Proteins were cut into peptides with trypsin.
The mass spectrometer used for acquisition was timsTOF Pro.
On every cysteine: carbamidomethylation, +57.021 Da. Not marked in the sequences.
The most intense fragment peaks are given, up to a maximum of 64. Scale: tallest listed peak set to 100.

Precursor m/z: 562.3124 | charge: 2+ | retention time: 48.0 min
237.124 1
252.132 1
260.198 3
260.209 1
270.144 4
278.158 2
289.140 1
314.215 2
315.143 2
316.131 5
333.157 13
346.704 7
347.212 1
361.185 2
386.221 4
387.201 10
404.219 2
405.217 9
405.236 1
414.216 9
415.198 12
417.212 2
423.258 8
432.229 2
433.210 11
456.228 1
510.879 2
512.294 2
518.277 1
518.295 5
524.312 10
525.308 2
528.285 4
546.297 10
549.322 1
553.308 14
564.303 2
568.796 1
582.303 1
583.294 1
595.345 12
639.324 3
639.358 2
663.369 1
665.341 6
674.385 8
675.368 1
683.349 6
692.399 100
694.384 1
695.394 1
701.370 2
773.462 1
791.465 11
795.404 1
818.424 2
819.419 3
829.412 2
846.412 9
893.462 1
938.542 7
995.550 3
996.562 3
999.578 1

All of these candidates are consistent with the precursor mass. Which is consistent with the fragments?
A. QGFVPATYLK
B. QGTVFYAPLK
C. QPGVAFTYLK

Candidate A.

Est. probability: 99%
Peak annotations: 260.198 = y2 +LK, 423.258 = y3 +Y, 524.312 = y4 +T, 595.345 = y5 +A, 692.399 = y6 +P, 346.704 = y6++, 791.465 = y7 +V, 938.542 = y8 +F, 995.550 = y9 +G, 333.157 = b3 +QGF, 432.229 = b4 +V, 701.370 = b7 +PAT, 674.385 = y6-H2O, 675.368 = y6-NH3, 773.462 = y7-H2O, 315.143 = b3-H2O, 316.131 = b3-NH3, 414.216 = b4-H2O, 415.198 = b4-NH3, 582.303 = b6-H2O, 583.294 = b6-NH3, 683.349 = b7-H2O, 846.412 = b8-H2O, 553.308 = parent-H2O++, 270.144 = int PAT, 433.210 = int PATY, 546.297 = int PATYL, 996.562 = y9 iso1